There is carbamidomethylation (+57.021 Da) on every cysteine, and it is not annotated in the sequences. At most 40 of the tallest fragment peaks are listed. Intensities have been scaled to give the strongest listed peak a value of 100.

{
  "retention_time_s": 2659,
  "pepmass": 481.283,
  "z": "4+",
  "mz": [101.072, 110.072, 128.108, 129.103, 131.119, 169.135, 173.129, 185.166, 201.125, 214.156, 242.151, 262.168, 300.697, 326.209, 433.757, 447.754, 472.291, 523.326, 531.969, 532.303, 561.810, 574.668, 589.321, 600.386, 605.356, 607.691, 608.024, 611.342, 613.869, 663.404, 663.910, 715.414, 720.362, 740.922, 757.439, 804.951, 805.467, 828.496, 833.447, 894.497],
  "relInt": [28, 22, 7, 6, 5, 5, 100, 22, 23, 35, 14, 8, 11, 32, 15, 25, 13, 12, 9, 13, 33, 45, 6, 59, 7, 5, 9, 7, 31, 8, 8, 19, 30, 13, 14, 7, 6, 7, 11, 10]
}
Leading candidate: TVLQYRPVHIDPISRK
Est. probability: 0.90
Runners-up: none in contention
Source protein: RNA-binding protein 12B (RBM12B, Q8IXT5)
Residues: 346-361
Organism: Homo sapiens
Observed mass: 1921.103 Da
Order taken from the database: Y5-H9, P12-K16
Matched peaks:
a2	173.129
y5	600.386
y14^3	574.668
int LQ-CO	214.156
Imm-Q	101.072
b2	201.125
Imm-H	110.072
y6	715.414
int LQ	242.151
y12^2	740.922
y5^2	300.697
y15^3 13C	608.024
y13^2	804.951
y7	828.496
y1-H2O	129.103
y15^3	607.691

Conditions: In terms of species, the sample is from Homo sapiens. The protease here was trypsin. Tandem mass spectra were obtained by HCD.